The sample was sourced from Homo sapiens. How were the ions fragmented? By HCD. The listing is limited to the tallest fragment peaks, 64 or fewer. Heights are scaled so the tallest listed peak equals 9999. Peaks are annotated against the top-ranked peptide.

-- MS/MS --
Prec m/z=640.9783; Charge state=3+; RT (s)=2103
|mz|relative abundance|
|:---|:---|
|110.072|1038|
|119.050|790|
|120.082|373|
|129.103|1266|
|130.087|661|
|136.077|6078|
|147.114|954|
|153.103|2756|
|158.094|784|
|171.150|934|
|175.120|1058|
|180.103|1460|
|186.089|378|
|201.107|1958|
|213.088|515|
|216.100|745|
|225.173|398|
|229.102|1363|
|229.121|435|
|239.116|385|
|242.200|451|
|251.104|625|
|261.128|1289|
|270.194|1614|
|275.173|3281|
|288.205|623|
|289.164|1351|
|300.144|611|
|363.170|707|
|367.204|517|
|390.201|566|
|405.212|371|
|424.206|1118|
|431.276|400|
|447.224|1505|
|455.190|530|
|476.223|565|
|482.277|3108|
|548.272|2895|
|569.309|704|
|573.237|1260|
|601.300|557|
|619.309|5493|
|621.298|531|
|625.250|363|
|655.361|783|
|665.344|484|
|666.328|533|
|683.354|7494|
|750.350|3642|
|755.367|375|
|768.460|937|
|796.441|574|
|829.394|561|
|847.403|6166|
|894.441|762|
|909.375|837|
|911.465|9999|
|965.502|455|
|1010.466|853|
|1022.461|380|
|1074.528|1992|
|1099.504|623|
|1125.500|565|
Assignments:
129.103,y1-H2O
130.087,y1-NH3
136.077,immonium Y
147.114,y1
175.120,b3-H2O++
201.107,internal PM-CO
213.088,internal PD
229.102,internal PM
229.121,internal ID
242.200,a2
270.194,b2
275.173,y3
390.201,y4
424.206,y9++
447.224,y5
482.277,b4
548.272,y6
569.309,b5
573.237,internal PMATGD
601.300,y7-H2O
619.309,y7
655.361,a6
665.344,b6-H2O
666.328,b6-NH3
683.354,b6
750.350,y8
796.441,b7
829.394,y9-H2O
847.403,y9
894.441,b8-NH3
911.465,b8
1010.466,y10
1074.528,b9
1125.500,y11
Leading candidate: RLPDSNIDYPMATGDGAK
Assignment confidence: near certain, 99%
Modified residues: none
Molecular formula: C81H129N23O29S
Precursor mass error: +4.3 ppm
Matched intensity: 76%
Species: Homo sapiens
Residues the ladder does not order: R1-L2, P3-D4, G16-A17